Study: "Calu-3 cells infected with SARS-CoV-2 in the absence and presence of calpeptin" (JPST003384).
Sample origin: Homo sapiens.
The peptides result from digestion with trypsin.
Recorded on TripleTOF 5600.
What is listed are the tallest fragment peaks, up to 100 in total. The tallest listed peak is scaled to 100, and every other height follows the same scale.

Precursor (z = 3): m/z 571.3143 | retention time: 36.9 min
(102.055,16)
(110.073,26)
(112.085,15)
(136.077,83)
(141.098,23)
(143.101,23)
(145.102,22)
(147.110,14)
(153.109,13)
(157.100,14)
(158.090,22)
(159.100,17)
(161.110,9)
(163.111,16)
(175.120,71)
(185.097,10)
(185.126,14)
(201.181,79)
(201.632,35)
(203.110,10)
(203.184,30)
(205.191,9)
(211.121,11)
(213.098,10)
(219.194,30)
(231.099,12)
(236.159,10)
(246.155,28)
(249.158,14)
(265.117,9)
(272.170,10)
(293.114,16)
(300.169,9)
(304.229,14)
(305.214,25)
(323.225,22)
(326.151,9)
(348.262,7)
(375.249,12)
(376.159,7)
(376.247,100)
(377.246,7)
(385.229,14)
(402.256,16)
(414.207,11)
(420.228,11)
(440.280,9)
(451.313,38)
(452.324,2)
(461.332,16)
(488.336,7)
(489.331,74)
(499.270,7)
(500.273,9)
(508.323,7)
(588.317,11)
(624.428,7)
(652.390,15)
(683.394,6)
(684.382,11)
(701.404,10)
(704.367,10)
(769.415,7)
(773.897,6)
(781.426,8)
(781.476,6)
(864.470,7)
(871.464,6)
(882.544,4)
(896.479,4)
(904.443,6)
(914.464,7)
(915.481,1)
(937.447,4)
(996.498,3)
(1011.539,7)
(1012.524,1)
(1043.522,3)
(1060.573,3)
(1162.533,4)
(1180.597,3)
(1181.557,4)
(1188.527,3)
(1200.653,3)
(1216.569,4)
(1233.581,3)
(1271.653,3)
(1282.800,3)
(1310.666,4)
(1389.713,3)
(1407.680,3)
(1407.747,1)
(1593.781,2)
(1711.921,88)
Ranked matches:
#1 [+304.2054]-ALYETELADARR (confidence 99%)
Mods: an iTRAQ 8-plex tag on the N-terminus | Molecular formula: C67[13C]7H122N21[15N]O24 | Calculated monoisotopic mass: 1710.9208 Da | Mass error: +0.2 ppm | Backbone bonds with an ion: 8 of 11 | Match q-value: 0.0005 | From protein: Lamin-B1 (LMNB1, P20700) | Location: 80-91 | Species: Homo sapiens | Measured neutral mass: 1710.921 Da | Residues whose order the peaks leave open: T5-E6, A8-D9, A10-R11
Fragment annotation: 376.247 [b(1)+]; 1711.921 [precursor+]; 136.077 [immonium Y]; 489.331 [b(2)+]; 175.120 [y(1)+]; 201.632 [y(3)++]; 305.214 [whole tag]; 158.090 [y(1)-NH3+]; 461.332 [a(2)+]; 102.055 [immonium E]; 402.256 [y(3)+]; 652.390 [b(3)+]; 385.229 [y(3)-NH3+]; 588.317 [y(5)+]; 684.382 [y(6)-NH3+]; 414.207 [internal ADAR]; 701.404 [y(6)+]; 781.426 [b(4)+]; 914.464 [y(8)-NH3+]; 499.270 [y(4)-H2O+]; 864.470 [b(5)-H2O+]; 769.415 [b(11)++]; 1011.539 [b(6)+]; 683.394 [y(6)-H2O+]; 1310.666 [b(9)+]; 1043.522 [y(9)-NH3+]